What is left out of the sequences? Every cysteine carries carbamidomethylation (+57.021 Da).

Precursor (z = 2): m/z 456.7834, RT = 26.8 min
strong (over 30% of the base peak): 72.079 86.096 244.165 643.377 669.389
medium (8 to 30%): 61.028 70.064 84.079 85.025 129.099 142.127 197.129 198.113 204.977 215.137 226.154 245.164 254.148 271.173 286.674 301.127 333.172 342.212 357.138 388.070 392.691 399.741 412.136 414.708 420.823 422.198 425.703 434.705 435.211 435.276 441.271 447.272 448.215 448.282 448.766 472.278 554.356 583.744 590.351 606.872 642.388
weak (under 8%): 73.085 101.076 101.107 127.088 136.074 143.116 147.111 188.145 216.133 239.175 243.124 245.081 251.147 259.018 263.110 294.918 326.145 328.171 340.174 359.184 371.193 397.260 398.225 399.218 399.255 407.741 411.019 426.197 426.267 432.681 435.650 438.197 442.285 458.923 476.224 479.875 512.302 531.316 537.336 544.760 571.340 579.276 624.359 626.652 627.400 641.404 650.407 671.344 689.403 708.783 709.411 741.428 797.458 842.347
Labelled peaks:
y1 +K 147.111
y2 +P 244.165
y3 +D 359.184
y4 +I 472.278
y5 +V 571.340
y6 +A 642.388
b2 +VK(carb) 271.173
b3 +A 342.212
b4 +V 441.271
b5 +I 554.356
b6 +D 669.389
y2-18 226.154
y6-18 624.359
b2-17 254.148
b5-17 537.336
internal AVID 399.218
imm(P) 70.064
imm(V) 72.079
imm(L/I) 86.096
imm(K) 101.107
Candidate: VK(carb)AVIDPK
Reliability: 0.65
Runners-up: (carb)-VKAVIDPK 0.25; anything else 0.10
The doubt is over which residue is modified.

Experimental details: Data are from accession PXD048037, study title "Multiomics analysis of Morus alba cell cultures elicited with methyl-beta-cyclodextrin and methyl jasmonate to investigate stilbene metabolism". Organism(s): Morus alba. Sample conditions: material: suspension culture cells; extract: total protein, phenol extraction, tryptic digest. Enzyme: trypsin. Tandem mass spectra were obtained on 6550 iFunnel Q-TOF LC/MS by means of CID fragmentation.